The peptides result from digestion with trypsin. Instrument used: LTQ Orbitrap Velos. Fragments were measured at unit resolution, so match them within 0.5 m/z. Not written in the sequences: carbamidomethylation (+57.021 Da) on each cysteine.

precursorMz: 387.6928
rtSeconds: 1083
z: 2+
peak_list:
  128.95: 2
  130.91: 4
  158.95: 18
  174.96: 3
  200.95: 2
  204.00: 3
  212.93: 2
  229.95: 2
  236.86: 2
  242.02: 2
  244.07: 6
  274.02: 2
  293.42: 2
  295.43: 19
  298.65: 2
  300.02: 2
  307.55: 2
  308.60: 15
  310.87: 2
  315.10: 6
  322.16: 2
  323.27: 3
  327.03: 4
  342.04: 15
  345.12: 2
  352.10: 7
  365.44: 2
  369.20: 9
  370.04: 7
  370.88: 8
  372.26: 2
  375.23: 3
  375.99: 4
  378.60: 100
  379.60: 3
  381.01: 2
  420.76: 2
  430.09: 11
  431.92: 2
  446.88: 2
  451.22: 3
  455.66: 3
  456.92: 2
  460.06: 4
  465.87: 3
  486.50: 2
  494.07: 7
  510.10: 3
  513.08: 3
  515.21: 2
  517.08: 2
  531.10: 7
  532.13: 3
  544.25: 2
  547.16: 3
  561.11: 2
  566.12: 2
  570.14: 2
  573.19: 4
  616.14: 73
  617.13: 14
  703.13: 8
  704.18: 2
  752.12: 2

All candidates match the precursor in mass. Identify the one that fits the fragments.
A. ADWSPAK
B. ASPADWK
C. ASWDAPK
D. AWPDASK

C = ASWDAPK. Counting the matched b and y ions gives 4 for A, 6 for B, 11 for C and 3 for D.

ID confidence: firm
Ions assigned: 130.91 (a2), 244.07 (y2), 308.60 (y5(2+)), 315.10 (y3), 327.03 (b3-H2O), 345.12 (b3), 352.10 (y6(2+)), 378.60 (prec-H2O(2+)), 430.09 (y4), 460.06 (b4), 513.08 (b5-H2O), 531.10 (b5), 532.13 (b5 iso1), 616.14 (y5), 617.13 (y5 iso1)